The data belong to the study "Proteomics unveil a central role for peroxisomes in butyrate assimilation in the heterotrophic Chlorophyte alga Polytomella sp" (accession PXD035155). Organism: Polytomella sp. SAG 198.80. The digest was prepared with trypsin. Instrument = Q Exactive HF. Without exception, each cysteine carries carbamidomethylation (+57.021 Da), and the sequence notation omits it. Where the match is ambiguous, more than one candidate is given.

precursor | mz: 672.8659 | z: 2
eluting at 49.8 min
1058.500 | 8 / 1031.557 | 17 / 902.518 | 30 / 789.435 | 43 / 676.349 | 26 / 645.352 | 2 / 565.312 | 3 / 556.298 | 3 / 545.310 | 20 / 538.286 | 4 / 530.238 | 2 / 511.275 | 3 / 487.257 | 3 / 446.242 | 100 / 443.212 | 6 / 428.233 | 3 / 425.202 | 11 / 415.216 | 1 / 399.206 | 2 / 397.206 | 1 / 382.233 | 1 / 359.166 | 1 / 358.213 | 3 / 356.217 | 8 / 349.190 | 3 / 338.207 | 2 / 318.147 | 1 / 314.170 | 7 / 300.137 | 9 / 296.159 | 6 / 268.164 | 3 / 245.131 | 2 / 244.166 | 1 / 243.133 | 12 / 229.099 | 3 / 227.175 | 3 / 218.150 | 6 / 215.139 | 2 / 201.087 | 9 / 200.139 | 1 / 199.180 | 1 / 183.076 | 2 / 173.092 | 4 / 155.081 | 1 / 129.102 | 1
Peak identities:
446.242: y4+
789.435: y7+
902.518: y8+
676.349: y6+
545.310: y5+
1031.557: y9+
243.133: int(LE)
425.202: b4-H2O+
201.087: b2+
300.137: int(PMA)
356.217: int(LEL)
314.170: b3+
218.150: y2+
296.159: b3-H2O+
443.212: b4+
173.092: a2+
538.286: b5-H2O+
487.257: int(ELLM)
358.213: int(LLM)
428.233: y4-H2O+
349.190: y3+
556.298: b5+
229.099: int(PM)
227.175: int(LL)
215.139: int(LE-CO)
183.076: b2-H2O+
245.131: int(LM)
338.207: int(LEL-H2O)
399.206: int(VPMA)
199.180: int(LL-CO)
200.139: y2-H2O+
415.216: a4+
129.102: y1-H2O+
Peptide matches:
  EALELLMVPMAK (prob. 0.99)
Mods: none | Theoretical neutral mass: 1343.7193 Da | Intensity explained: 93% | Cleavages seen: 9 of 11 | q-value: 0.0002